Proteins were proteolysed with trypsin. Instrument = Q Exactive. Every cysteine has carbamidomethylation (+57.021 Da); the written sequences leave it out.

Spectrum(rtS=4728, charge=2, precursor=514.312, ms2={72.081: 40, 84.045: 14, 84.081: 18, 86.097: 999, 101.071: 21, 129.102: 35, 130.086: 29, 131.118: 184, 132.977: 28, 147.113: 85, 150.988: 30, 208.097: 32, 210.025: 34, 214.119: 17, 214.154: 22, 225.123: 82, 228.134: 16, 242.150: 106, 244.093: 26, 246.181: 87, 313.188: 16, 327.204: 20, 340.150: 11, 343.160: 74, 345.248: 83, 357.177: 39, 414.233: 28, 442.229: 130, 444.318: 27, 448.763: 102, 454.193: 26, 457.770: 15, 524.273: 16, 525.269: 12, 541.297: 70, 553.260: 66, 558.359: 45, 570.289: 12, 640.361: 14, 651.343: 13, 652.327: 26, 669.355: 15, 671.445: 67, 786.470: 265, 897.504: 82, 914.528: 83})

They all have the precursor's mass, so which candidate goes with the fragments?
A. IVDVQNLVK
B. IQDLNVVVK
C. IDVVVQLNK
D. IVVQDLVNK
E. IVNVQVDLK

IQDLNVVVK (B). Matched b and y fragment ions: 5 for A, 11 for B, 3 for C, 3 for D and 4 for E.

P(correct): 99%
Marked peaks: {"72.081": "imm V", "84.045": "imm Q-NH3", "84.081": "imm K-NH3", "86.097": "imm L/I", "101.071": "imm Q", "129.102": "y1-H2O", "130.086": "y1-NH3", "147.113": "y1", "214.119": "internal NV", "214.154": "a2", "225.123": "b2-NH3", "228.134": "internal LN", "242.150": "b2", "244.093": "internal QD", "246.181": "y2", "313.188": "internal NVV", "327.204": "internal LNV", "340.150": "b3-NH3", "343.160": "internal DLN", "345.248": "y3", "357.177": "b3", "442.229": "internal DLNV", "444.318": "y4", "448.763": "y8-H2O^2", "457.770": "y8^2", "558.359": "y5", "671.445": "y6", "786.470": "y7", "897.504": "y8-NH3", "914.528": "y8"}